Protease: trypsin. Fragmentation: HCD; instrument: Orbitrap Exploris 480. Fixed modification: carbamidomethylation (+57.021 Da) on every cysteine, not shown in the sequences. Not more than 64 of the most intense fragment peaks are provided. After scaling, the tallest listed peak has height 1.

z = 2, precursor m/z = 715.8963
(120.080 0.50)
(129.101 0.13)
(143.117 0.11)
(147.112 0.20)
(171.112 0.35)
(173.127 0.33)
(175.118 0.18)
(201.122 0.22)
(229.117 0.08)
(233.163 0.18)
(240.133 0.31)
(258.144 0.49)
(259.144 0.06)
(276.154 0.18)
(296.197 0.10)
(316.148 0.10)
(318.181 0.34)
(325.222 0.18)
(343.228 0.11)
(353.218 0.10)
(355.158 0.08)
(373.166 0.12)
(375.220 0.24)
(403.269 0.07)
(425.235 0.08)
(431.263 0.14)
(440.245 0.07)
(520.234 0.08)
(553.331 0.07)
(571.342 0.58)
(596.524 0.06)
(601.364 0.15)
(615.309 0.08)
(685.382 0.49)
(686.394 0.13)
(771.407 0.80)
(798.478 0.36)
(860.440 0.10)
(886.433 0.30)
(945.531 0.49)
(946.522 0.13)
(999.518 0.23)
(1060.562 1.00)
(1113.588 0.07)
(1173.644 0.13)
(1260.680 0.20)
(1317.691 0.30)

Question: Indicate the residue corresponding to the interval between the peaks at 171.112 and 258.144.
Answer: For a gap of 87.032, the match is serine (S), with residue mass 87.032.

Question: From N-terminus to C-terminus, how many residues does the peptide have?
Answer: It contains 13 residues.

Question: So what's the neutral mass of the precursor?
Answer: Applying (m/z − 1.00728) × 2 yields 1429.778 Da.

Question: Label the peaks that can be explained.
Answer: 147.112 is y1; 276.154 is y2; 375.220 is y3; 571.342 is y5; 685.382 is y6; 798.478 is y7; 945.531 is y8; 1060.562 is y9; 1173.644 is y10; 1260.680 is y11; 1317.691 is y12; 171.112 is b2; 258.144 is b3; 860.440 is b8; 129.101 is y1-H2O; 553.331 is y5-H2O; 240.133 is b3-H2O; 353.218 is b4-H2O; 615.309 is b6-H2O; 143.117 is a2; 173.127 is internal SI-CO; 201.122 is internal SI; 229.117 is internal ID; 296.197 is internal PVV; 316.148 is internal SID; 425.235 is internal PVVE; 120.080 is imm. F

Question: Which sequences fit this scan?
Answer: IGSIDFLNPVVEK 99%

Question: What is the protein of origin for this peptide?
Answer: Spindle and Kinetochore-Associated protein homolog (ska-3, Q9BI86), residues 106 to 118.

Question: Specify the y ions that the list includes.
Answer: y1, y2, y3, y5, y6, y7, y8, y9, y10, y11 and y12.